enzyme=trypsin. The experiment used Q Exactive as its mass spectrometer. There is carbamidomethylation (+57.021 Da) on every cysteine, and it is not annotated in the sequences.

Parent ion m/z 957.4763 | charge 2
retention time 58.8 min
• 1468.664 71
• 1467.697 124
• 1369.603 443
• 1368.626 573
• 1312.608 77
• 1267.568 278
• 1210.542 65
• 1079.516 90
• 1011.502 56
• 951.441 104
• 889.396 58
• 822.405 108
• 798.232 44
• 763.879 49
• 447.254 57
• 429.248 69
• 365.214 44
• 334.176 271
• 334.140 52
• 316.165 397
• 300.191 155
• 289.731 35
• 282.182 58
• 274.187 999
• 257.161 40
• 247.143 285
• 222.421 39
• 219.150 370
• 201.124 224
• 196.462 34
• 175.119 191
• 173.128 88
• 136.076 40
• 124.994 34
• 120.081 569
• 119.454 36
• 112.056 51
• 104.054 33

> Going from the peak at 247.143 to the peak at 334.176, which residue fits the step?
Difference 87.033, in line with serine (S) (residue mass 87.032).

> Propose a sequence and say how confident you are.
FVSLVTGMQENTFADVR - 0.99

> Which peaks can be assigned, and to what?
y(1) +R 175.119; y(2) +V 274.187; y(7) 822.405; y(8) +E 951.441; y(9) +Q 1079.516; y(10) +M 1210.542; y(11) +G 1267.568; y(12) +T 1368.626; y(13) +V 1467.697; b(2) +FV 247.143; b(3) +S 334.176; b(4) +L 447.254; y(2)-NH3 257.161; b(3)-H2O 316.165; b(4)-H2O 429.248; a(2) 219.150; int(SL-CO) 173.128; int(SL) 201.124; int(VSL-H2O) 282.182; int(VSL) 300.191; int(FAD) 334.140; Imm-M 104.054; Imm-F 120.081

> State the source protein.
Rpn family recombination-promoting nuclease/putative transposase (TPE_2706, S6A290, Treponema pedis), residues 44 to 60 (not unique: other genes encoding it, 1).